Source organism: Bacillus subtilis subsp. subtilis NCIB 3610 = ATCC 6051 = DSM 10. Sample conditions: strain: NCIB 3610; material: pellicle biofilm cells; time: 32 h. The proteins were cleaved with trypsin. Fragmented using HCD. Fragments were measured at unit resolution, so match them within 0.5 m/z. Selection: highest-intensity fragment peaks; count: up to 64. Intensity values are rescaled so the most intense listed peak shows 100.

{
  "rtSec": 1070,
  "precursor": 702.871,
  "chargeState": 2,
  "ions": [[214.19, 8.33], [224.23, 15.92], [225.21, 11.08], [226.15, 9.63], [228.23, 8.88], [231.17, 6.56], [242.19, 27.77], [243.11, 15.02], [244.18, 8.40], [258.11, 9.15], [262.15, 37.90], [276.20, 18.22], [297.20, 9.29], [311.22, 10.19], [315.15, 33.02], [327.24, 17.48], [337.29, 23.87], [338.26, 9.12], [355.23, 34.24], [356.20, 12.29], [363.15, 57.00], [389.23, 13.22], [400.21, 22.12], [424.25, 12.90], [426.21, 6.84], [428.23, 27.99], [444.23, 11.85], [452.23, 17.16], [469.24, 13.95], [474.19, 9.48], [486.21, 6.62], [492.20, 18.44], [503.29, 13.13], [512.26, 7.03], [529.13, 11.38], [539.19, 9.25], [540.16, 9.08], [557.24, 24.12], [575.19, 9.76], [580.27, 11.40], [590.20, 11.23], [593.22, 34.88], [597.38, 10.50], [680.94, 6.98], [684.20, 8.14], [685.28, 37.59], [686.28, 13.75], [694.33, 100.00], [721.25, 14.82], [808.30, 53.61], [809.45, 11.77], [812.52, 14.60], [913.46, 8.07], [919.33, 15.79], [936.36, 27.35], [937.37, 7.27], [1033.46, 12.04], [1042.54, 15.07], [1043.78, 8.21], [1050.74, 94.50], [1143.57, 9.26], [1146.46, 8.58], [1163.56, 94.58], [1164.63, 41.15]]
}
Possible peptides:
  KLLNQSQTETDK, 99%
Protein's organism: Bacillus subtilis | Neutral mass: 1403.727 Da
Assigned peaks: 214.19 -> a2; 224.23 -> b2-H2O; 242.19 -> b2; 262.15 -> y2; 327.24 -> a3; 337.29 -> b3-H2O; 355.23 -> b3; 363.15 -> y3; 452.23 -> b4-NH3; 469.24 -> b4; 474.19 -> y4-H2O; 492.20 -> y4; 575.19 -> y5-H2O; 580.27 -> b5-NH3; 593.22 -> y5; 597.38 -> b5; 694.33 -> parent-H2O++; 721.25 -> y6; 808.30 -> y7; 809.45 -> y7 13C; 812.52 -> b7; 913.46 -> b8; 919.33 -> y8-NH3; 936.36 -> y8; 937.37 -> y8 13C; 1033.46 -> y9-NH3; 1042.54 -> b9; 1143.57 -> b10; 1146.46 -> y10-NH3; 1163.56 -> y10; 1164.63 -> y10 13C